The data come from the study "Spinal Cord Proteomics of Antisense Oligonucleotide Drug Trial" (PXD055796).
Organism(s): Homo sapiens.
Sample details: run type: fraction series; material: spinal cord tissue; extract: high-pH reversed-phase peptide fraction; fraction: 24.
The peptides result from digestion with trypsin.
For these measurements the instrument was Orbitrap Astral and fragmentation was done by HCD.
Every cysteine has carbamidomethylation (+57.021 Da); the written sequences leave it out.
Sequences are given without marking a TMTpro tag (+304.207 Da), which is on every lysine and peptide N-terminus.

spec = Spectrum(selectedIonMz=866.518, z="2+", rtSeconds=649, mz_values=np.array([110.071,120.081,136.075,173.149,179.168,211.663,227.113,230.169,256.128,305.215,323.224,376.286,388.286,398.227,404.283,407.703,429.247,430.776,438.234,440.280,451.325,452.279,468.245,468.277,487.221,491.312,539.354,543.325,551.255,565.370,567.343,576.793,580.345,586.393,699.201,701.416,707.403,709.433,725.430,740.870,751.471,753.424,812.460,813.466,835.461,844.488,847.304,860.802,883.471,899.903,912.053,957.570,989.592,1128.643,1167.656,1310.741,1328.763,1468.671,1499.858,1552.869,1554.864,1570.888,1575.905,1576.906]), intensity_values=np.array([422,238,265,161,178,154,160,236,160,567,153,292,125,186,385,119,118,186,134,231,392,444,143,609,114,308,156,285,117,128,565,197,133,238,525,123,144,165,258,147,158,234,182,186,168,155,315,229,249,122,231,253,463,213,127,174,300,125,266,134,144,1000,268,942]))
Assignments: y5 at 543.33, y8 +TLS at 844.49, y9 +I at 957.57, y11 +GN at 1128.64, y13 +SI at 1328.76, b1 +V at 404.28, b2 +S at 491.31, b7 at 989.59, y4-NH3 at 429.25, y7-H2O at 725.43, y13-H2O at 1310.74, b3-H2O at 586.39, a1 at 376.29, internal SPA at 256.13, intact tag at 305.22
Peptide call: VSIGNITLSPAISR, very high
Modifications: only the fixed ones
Chemical formula: C70[13C]7H135N19[15N]2O23
Calculated monoisotopic mass: 1731.0215 Da
Bonds covered: 7 of 13
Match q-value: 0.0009
Species: Homo sapiens
Neutral mass: 1731.021 Da